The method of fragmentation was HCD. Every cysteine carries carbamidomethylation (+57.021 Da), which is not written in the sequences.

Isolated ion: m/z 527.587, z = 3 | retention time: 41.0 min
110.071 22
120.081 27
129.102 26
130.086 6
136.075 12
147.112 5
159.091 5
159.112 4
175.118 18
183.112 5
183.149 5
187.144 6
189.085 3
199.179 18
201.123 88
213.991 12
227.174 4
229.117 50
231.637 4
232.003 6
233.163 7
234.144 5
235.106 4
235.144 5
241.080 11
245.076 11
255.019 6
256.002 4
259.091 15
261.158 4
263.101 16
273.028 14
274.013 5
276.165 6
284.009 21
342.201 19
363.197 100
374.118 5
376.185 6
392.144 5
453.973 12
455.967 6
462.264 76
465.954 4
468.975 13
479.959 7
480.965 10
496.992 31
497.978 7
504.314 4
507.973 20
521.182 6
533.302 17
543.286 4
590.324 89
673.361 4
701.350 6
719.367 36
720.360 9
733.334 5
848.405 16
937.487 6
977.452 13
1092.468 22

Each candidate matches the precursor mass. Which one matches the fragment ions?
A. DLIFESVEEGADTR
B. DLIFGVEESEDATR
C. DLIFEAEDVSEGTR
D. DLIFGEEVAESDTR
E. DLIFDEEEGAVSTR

Choice E, DLIFDEEEGAVSTR.

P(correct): 0.99
Ions assigned:
| m/z | ion |
|---|---|
| 120.081 | immonium F |
| 175.118 | y1 |
| 189.085 | int(ST) |
| 199.179 | int(LI-CO) |
| 201.123 | a2 |
| 227.174 | int(LI) |
| 229.117 | b2 |
| 231.637 | y4^2 |
| 233.163 | int(IF-CO) |
| 235.106 | int(FD-CO) |
| 241.080 | int(EE-H2O) |
| 245.076 | int(DE) |
| 259.091 | int(EE) |
| 261.158 | int(IF) |
| 263.101 | int(FD) |
| 276.165 | y2 |
| 342.201 | b3 |
| 363.197 | y3 |
| 374.118 | int(DEE) |
| 376.185 | int(IFD) |
| 392.144 | int(FDE) |
| 462.264 | y4 |
| 521.182 | int(FDEE) |
| 533.302 | y5 |
| 590.324 | y6 |
| 701.350 | y7-H2O |
| 719.367 | y7 |
| 733.334 | b6 |
| 848.405 | y8 |
| 977.452 | y9 |
| 1092.468 | y10 |